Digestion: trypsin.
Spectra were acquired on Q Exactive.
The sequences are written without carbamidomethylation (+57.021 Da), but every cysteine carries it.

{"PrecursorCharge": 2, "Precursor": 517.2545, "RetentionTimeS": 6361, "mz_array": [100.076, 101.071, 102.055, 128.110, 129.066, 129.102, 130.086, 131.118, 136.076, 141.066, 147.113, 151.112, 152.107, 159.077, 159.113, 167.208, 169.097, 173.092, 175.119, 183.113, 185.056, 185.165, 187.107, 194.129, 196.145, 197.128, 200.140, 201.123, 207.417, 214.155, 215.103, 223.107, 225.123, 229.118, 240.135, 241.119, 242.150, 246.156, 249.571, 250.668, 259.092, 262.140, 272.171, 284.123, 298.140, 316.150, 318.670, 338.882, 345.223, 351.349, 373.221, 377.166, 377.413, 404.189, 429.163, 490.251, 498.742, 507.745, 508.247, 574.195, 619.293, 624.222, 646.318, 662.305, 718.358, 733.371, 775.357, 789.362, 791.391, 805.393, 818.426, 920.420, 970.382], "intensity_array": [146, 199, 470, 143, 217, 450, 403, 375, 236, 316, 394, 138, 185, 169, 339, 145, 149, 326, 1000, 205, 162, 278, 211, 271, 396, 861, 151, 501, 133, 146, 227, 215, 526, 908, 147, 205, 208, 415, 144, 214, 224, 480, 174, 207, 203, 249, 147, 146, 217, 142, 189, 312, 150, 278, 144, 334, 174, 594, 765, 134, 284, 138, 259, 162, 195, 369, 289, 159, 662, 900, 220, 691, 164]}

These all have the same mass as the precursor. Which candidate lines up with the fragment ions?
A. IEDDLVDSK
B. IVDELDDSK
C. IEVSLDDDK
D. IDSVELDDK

Choice D (IDSVELDDK). b and y ions with a match: 3 for A, 2 for B, 5 for C and 10 for D.

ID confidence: 0.99
Peak annotations:
m/z 147.113: y(1)
m/z 262.140: y(2)
m/z 377.166: y(3)
m/z 490.251: y(4)
m/z 619.293: y(5)
m/z 718.358: y(6)
m/z 805.393: y(7)
m/z 920.420: y(8)
m/z 229.118: b(2)
m/z 316.150: b(3)
m/z 129.102: y(1)-H2O
m/z 130.086: y(1)-NH3
m/z 298.140: b(3)-H2O
m/z 201.123: a(2)
m/z 508.247: precursor-H2O(2+)
m/z 102.055: imm. E